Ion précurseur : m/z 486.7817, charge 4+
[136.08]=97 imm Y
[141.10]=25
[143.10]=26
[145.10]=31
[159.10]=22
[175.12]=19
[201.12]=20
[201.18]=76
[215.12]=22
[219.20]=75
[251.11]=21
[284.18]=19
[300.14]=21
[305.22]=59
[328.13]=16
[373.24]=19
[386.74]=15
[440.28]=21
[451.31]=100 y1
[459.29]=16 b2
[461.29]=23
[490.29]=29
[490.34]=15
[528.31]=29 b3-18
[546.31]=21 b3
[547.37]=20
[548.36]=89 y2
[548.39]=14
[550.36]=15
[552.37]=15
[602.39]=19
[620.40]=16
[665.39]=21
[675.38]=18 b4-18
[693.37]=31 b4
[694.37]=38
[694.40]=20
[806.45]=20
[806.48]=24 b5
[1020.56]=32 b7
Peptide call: [iTRAQ8plex]-PGSFIVDYNVPK[iTRAQ8plex]
Confidence: 90%
Mods: an iTRAQ 8-plex tag on the N-terminus and an iTRAQ 8-plex tag on K12
Chemical formula: C77[13C]14H142N20[15N]2O24
Cleavages seen: 7 of 11
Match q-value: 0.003
Protein: Uncharacterized protein (Ahy_B06g086102, A0A444YWP8)
Position in protein: 56-67
Measured neutral mass: 1943.098 Da
Order taken from the database: P1-G2, V6-D7, Y8-V10

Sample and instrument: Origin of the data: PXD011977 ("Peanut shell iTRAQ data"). Sample source (organism): Arachis hypogaea. Sample details: run type: fraction series; material: shell; extract: high-pH reversed-phase peptide fraction; itraq channels: mixed treatment conditions. Cleaved with trypsin. For these measurements the instrument was TripleTOF 5600.